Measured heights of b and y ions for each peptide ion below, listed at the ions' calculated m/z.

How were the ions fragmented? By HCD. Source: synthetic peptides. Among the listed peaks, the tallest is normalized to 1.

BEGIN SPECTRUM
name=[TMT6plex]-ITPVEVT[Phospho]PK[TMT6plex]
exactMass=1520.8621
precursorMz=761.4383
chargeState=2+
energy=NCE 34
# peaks
343.254 / 0.290 (b1+)
376.276 / 0.180 (y1+)
444.302 / 0.350 (b2+)
473.328 / 1.000 (y2+)
640.423 / 0.070 (b4+)
769.466 / 0.120 (b5+)
868.534 / 0.050 (b6+)
1078.575 / 0.010 (y7+)
1179.622 / 0.010 (y8+)
END SPECTRUM

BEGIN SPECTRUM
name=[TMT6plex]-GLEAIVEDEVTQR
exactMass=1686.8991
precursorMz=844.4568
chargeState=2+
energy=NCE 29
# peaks
175.119 / 0.290 (y1+)
287.192 / 0.130 (b1+)
303.178 / 0.030 (y2+)
400.276 / 0.270 (b2+)
404.225 / 0.080 (y3+)
503.294 / 0.300 (y4+)
529.318 / 0.510 (b3+)
600.355 / 0.300 (b4+)
632.336 / 1.000 (y5+)
713.440 / 0.480 (b5+)
747.363 / 0.260 (y6+)
812.508 / 0.350 (b6+)
876.406 / 0.190 (y7+)
941.551 / 0.230 (b7+)
975.474 / 0.350 (y8+)
1056.578 / 0.860 (b8+)
1088.558 / 0.190 (y9+)
1159.595 / 0.390 (y10+)
1185.620 / 0.330 (b9+)
1284.688 / 0.220 (b10+)
1288.638 / 0.200 (y11+)
1385.736 / 0.100 (b11+)
1401.722 / 0.090 (y12+)
1513.795 / 0.090 (b12+)
END SPECTRUM

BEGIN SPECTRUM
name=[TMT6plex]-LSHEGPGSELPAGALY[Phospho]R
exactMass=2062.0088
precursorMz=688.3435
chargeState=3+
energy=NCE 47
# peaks
175.119 / 0.600 (y1+)
284.176 / 0.440 (b3++)
343.254 / 0.620 (b1+)
348.698 / 0.450 (b4++)
377.208 / 0.990 (b5++)
414.194 / 0.040 (y7++)
418.149 / 0.120 (y2+)
425.735 / 0.190 (b6++)
430.286 / 1.000 (b2+)
454.245 / 0.220 (b7++)
497.761 / 0.100 (b8++)
531.233 / 0.090 (y3+)
562.283 / 0.070 (b9++)
567.345 / 0.690 (b3+)
602.270 / 0.070 (y4+)
659.291 / 0.440 (y5+)
696.388 / 0.430 (b4+)
730.328 / 0.420 (y6+)
753.409 / 0.420 (b5+)
827.381 / 0.600 (y7+)
940.465 / 0.050 (y8+)
END SPECTRUM

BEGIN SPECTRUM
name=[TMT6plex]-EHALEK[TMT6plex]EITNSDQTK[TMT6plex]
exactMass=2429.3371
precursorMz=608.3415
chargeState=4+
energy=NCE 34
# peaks
239.165 / 0.030 (y2++)
248.639 / 0.560 (b2++)
284.158 / 0.550 (b3++)
303.195 / 0.020 (y3++)
340.700 / 0.190 (b4++)
359.213 / 0.340 (b1+)
376.276 / 1.000 (y1+)
389.569 / 0.610 (b6+++)
405.221 / 0.200 (b5++)
432.583 / 0.860 (b7+++)
470.278 / 0.100 (b8+++)
477.323 / 0.990 (y2+)
496.272 / 0.750 (b2+)
503.961 / 0.020 (b9+++)
541.975 / 0.030 (b10+++)
567.309 / 0.630 (b3+)
568.311 / 0.120 (y8++)
570.986 / 0.020 (b11+++)
583.850 / 0.310 (b6++)
605.382 / 0.410 (y3+)
648.372 / 0.950 (b7++)
680.393 / 0.120 (b4+)
704.914 / 0.290 (b8++)
720.409 / 0.200 (y4+)
755.438 / 0.120 (b9++)
807.441 / 0.110 (y5+)
809.435 / 0.120 (b5+)
811.462 / 0.020 (y10++)
812.459 / 0.230 (b10++)
855.975 / 0.040 (b11++)
875.983 / 0.010 (y11++)
913.488 / 0.170 (b12++)
921.484 / 0.070 (y6+)
1022.532 / 0.060 (y7+)
END SPECTRUM

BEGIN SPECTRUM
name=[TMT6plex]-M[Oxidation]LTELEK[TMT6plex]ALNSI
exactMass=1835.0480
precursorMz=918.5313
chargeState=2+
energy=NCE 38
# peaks
219.134 / 0.141 (y2+)
377.206 / 0.922 (b1+)
446.261 / 0.078 (y4+)
591.337 / 0.125 (b3+)
660.386 / 0.641 (b7++)
695.904 / 0.953 (b8++)
752.446 / 0.406 (b9++)
809.468 / 0.594 (b10++)
833.464 / 0.188 (b5+)
852.984 / 0.219 (b11++)
874.556 / 1.000 (y6+)
962.507 / 0.203 (b6+)
1003.599 / 0.625 (y7+)
1116.683 / 0.656 (y8+)
1245.725 / 0.719 (y9+)
1346.773 / 0.578 (y10+)
1459.857 / 0.438 (y11+)
1617.929 / 0.438 (b10+)
END SPECTRUM

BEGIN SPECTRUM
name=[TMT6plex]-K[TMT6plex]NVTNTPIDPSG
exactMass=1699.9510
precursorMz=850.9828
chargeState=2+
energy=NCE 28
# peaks
260.124 / 0.150 (y3+)
375.151 / 0.060 (y4+)
558.843 / 0.150 (b6++)
585.288 / 0.070 (y6+)
587.428 / 0.010 (b1+)
663.911 / 0.110 (b8++)
686.336 / 0.010 (y7+)
721.424 / 1.000 (b9++)
769.951 / 0.020 (b10++)
800.539 / 0.010 (b3+)
813.467 / 0.030 (b11++)
1015.630 / 0.020 (b5+)
1116.678 / 0.060 (b6+)
1326.815 / 0.020 (b8+)
1441.842 / 0.040 (b9+)
END SPECTRUM

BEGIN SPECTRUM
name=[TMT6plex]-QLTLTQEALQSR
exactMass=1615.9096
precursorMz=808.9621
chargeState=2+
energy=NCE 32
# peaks
175.119 / 0.260 (y1+)
262.151 / 0.090 (y2+)
358.229 / 1.000 (b1+)
390.210 / 0.050 (y3+)
471.313 / 0.470 (b2+)
503.294 / 0.070 (y4+)
572.361 / 0.400 (b3+)
574.331 / 0.390 (y5+)
685.445 / 0.290 (b4+)
703.373 / 0.080 (y6+)
786.492 / 0.220 (b5+)
831.432 / 0.140 (y7+)
914.551 / 0.100 (b6+)
932.480 / 0.280 (y8+)
1043.593 / 0.330 (b7+)
1045.564 / 0.290 (y9+)
1114.631 / 0.270 (b8+)
1146.611 / 0.490 (y10+)
1227.715 / 0.170 (b9+)
1259.695 / 0.630 (y11+)
1355.773 / 0.050 (b10+)
END SPECTRUM

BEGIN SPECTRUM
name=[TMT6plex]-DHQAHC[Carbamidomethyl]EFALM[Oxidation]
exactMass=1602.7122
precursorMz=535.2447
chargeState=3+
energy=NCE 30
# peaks
166.053 / 0.740 (y1+)
279.137 / 0.180 (y2+)
305.661 / 0.020 (b3++)
341.180 / 0.020 (b4++)
345.197 / 0.080 (b1+)
409.709 / 0.110 (b5++)
482.256 / 0.050 (b2+)
489.724 / 0.200 (b6++)
554.246 / 0.640 (b7++)
610.315 / 0.070 (b3+)
627.780 / 0.880 (b8++)
663.298 / 1.000 (b9++)
681.352 / 0.110 (b4+)
719.840 / 0.080 (b10++)
818.411 / 0.080 (b5+)
END SPECTRUM

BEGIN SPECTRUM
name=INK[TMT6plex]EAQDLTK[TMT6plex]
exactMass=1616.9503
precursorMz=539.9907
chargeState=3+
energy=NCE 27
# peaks
228.134 / 0.090 (b2+)
293.200 / 0.100 (b3++)
295.707 / 0.010 (y3++)
357.721 / 0.100 (b4++)
376.276 / 0.350 (y1+)
393.240 / 0.160 (b5++)
417.250 / 0.110 (y5++)
452.769 / 0.030 (y6++)
457.269 / 0.200 (b6++)
477.323 / 1.000 (y2+)
514.782 / 0.510 (b7++)
571.324 / 0.130 (b8++)
585.392 / 0.090 (b3+)
590.407 / 0.370 (y3+)
621.848 / 0.040 (b9++)
695.919 / 0.110 (y8++)
705.434 / 0.580 (y4+)
714.435 / 0.130 (b4+)
752.940 / 0.060 (y9++)
785.472 / 0.200 (b5+)
833.493 / 0.280 (y5+)
904.530 / 0.050 (y6+)
913.530 / 0.020 (b6+)
1028.557 / 0.020 (b7+)
END SPECTRUM

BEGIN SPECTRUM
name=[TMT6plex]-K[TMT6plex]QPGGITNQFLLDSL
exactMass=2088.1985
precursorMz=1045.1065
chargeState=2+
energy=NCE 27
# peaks
219.134 / 0.020 (y2+)
447.245 / 0.020 (y4+)
560.329 / 0.030 (y5+)
570.861 / 0.020 (b7++)
587.428 / 0.070 (b1+)
627.882 / 0.030 (b8++)
691.911 / 0.260 (b9++)
707.397 / 0.020 (y6+)
715.487 / 0.160 (b2+)
765.446 / 0.560 (b10++)
821.988 / 0.900 (b11++)
835.456 / 0.010 (y7+)
869.561 / 0.020 (b4+)
878.530 / 0.590 (b12++)
926.582 / 0.010 (b5+)
936.043 / 1.000 (b13++)
979.559 / 0.290 (b14++)
1039.666 / 0.070 (b6+)
1050.547 / 0.010 (y9+)
1140.714 / 0.040 (b7+)
1254.757 / 0.030 (b8+)
1374.726 / 0.040 (y13+)
1382.816 / 0.030 (b9+)
1529.884 / 0.030 (b10+)
1642.968 / 0.010 (b11+)
END SPECTRUM